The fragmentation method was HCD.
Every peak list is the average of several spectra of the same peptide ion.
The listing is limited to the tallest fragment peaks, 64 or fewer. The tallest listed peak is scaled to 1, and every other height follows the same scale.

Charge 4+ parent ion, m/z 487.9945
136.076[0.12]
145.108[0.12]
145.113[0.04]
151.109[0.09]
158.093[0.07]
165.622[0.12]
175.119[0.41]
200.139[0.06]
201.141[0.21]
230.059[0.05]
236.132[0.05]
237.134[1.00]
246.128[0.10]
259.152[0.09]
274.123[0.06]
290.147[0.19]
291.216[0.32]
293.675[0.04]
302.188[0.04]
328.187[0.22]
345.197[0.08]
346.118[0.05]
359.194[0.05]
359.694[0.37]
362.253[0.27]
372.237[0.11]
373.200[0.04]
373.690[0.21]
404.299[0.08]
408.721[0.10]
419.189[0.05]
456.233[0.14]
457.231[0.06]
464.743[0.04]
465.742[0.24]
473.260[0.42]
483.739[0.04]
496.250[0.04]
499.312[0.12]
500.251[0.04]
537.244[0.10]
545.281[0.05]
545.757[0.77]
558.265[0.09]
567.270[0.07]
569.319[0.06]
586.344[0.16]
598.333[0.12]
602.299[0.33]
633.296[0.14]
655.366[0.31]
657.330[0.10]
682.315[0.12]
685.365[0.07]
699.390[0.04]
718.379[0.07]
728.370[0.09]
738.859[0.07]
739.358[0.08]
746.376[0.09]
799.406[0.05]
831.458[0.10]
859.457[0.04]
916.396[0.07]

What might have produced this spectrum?
[iTRAQ4plex]-RGDIC[Carbamidomethyl]IC[Carbamidomethyl]NAAVREDR 99%

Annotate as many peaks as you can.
{"145.108": "cleaved tag", "151.109": "b1 2+", "158.093": "y1-NH3", "175.119": "y1", "237.134": "b3 2+", "246.128": "int(IC[Carbamidomethyl]-CO)", "274.123": "int(IC[Carbamidomethyl])", "290.147": "y2", "293.675": "b4 2+", "346.118": "int(C[Carbamidomethyl]NA)", "373.200": "y6 2+", "373.690": "b5 2+", "408.721": "y7 2+", "419.189": "y3", "456.233": "b3-NH3", "457.231": "y8-NH3 2+", "465.742": "y8 2+", "473.260": "b3", "483.739": "parent-NH3 4+", "500.251": "int(VRED)", "537.244": "y9-NH3 2+", "545.757": "y9 2+", "558.265": "y4-NH3", "567.270": "b8 2+", "569.319": "b4-NH3", "586.344": "b4", "602.299": "y10 2+", "657.330": "y5-NH3", "682.315": "y11 2+", "718.379": "a5", "728.370": "b5-H2O", "738.859": "y12 2+", "739.358": "y12 2+ isotope", "746.376": "b5", "799.406": "y7-NH3", "831.458": "a6", "859.457": "b6"}

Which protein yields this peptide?
Purine nucleoside phosphorylase (PNP, Q8I3X4), residues 102 to 116.

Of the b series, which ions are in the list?
b1, b3, b4, b5, b6 and b8.

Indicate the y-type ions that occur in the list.
y1, y2, y3, y6, y7, y8, y9, y10, y11 and y12.